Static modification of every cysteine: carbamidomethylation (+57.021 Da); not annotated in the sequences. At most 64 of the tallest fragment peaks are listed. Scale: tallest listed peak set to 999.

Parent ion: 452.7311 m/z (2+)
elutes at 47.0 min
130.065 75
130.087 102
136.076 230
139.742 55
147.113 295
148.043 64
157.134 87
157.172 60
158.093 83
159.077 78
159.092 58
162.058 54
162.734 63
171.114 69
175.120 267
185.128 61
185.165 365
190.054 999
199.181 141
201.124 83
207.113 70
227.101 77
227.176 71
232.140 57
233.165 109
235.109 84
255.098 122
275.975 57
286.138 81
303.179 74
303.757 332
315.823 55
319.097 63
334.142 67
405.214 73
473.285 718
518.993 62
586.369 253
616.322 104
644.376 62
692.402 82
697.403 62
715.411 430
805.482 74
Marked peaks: y1 +R 175.120, y2 +G 232.140, y3 +A 303.179, y5 +GL 473.285, y6 +L 586.369, y7 +E 715.411, b1 +(ac)-M(ox) 190.054, b2 +E 319.097, y1-NH3 158.093, y7-H2O 697.403, b2-CH4SO 255.098, a1 162.058, internal-LA-CO 157.134, internal-LG 171.114, internal-LA 185.128
Best match: (ac)-M(ox)ELGLAGR - very strong
Modifications: acetylation on the N-terminus and oxidation on M1 | Chemical formula: C37H65N11O13S | Monoisotopic mass: 903.4484 Da | Mass error: -0.8 ppm | Bond coverage: 6 of 7 | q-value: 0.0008 | Source protein: L-xylulose reductase (DCXR, F6ZAZ2) | Precursor neutral mass: 903.448 Da

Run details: Origin (species): Equus caballus. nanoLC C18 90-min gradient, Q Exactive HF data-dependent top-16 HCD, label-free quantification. Enzyme: trypsin. The measurements were made on Q Exactive HF.